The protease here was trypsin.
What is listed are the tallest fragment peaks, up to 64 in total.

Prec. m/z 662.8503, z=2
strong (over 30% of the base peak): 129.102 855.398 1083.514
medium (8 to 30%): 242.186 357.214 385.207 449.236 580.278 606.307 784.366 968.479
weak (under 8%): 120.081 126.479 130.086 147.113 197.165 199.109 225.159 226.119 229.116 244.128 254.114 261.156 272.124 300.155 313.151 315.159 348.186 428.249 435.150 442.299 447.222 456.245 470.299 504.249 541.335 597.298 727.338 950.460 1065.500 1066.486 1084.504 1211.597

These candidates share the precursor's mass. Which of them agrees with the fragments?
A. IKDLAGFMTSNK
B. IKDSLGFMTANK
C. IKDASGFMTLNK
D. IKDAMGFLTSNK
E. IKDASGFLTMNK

IKDLAGFMTSNK, candidate A.

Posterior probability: 0.99
Peak annotations:
| m/z | ion |
|---|---|
| 129.102 | y1-H2O |
| 1083.514 | y10 |
| 855.398 | y8 |
| 784.366 | y7 |
| 968.479 | y9 |
| 606.307 | y11++ |
| 357.214 | b3 |
| 449.236 | y4 |
| 242.186 | b2 |
| 580.278 | y5 |
| 348.186 | y3 |
| 261.156 | y2 |
| 1065.500 | y10-H2O |
| 244.128 | y2-NH3 |
| 727.338 | y6 |
| 428.249 | internal KDLA |
| 147.113 | y1 |
| 300.155 | internal DLA |
| 1211.597 | y11 |
| 470.299 | b4 |
| 130.086 | y1-NH3 |
| 541.335 | b5 |
| 1066.486 | y10-NH3 |
| 225.159 | b2-NH3 |
| 229.116 | internal DL |
| 597.298 | y11-H2O++ |
| 442.299 | a4 |
| 120.081 | immonium F |